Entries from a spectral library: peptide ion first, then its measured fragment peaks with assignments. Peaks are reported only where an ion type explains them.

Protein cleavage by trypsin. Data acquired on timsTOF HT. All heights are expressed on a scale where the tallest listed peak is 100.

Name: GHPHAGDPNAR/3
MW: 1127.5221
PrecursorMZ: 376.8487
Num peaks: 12
336.65 4 b7^2
360.20 19 y3
371.17 4 prec-17^3
381.15 15 int HAGD
419.20 13 y8^2
457.25 100 y4
467.73 4 y9^2
478.20 15 int PHAGD
629.30 22 y6
683.31 4 y7-17
700.34 24 y7
837.39 4 y8
Assignment confidence: 99%